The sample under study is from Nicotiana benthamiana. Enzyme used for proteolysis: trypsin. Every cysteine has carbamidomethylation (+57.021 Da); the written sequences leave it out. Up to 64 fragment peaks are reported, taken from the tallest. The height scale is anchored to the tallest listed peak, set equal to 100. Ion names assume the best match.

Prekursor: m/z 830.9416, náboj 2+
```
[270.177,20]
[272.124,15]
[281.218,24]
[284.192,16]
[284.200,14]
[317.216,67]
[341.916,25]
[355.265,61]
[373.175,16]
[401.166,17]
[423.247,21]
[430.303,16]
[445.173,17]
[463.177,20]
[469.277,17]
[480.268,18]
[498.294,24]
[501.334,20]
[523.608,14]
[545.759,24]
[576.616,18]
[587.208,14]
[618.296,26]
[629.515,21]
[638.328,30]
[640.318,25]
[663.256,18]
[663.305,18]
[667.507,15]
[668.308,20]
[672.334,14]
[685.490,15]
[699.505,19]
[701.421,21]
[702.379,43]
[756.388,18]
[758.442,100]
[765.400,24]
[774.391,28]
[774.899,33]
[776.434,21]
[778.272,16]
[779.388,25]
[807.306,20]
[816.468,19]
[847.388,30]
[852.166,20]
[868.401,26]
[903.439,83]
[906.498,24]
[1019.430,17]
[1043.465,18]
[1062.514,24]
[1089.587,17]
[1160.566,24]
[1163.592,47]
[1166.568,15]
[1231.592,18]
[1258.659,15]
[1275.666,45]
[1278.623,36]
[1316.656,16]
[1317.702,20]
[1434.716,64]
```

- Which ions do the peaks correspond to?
  317.216,y3+
430.303,y4+
501.334,y5+
701.421,y7+
758.442,y8+
1163.592,y11+
1278.623,y12+
1434.716,y14+
774.391,y15++
284.200,b3+
498.294,b5+
756.388,b7+
903.439,b8+
1160.566,b11+
1231.592,b12+
765.400,y15-H2O++
272.124,internal GVD
401.166,internal GVDE
774.899,y15++ 13C

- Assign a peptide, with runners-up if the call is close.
  LLGVDEEFGEAAILGK
P(correct): 99%

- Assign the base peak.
  Ion: y8+. m/z: 758.442. Corresponds to the last 8 residues (GEAAILGK), charge 1+.